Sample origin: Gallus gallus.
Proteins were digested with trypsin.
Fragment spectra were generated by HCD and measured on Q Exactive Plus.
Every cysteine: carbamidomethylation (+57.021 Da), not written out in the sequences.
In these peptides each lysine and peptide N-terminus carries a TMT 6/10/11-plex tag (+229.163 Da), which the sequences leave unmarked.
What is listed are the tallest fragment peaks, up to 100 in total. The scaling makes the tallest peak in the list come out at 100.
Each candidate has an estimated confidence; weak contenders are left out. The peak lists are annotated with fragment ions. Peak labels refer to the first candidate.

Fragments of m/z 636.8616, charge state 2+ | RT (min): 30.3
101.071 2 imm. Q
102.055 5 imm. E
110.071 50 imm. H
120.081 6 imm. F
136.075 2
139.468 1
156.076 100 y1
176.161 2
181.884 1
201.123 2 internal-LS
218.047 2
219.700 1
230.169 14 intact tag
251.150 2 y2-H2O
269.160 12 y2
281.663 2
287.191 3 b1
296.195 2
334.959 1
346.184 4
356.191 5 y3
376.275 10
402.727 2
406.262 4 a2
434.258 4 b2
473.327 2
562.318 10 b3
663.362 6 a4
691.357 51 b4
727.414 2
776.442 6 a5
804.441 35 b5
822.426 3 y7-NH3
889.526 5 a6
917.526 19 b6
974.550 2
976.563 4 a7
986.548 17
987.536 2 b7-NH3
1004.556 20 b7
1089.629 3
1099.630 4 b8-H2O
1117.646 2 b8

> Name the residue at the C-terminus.
Histidine, H.

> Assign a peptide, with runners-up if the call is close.
GFQELLSLH (near certain, 99%)

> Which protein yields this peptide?
Poly [ADP-ribose] polymerase 1 (PARP1, P26446), residues 465 to 473.

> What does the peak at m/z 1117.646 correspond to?
For m/z 1117.646, the assignment is b8: the first 8 residues (GFQELLSL), charge 1+.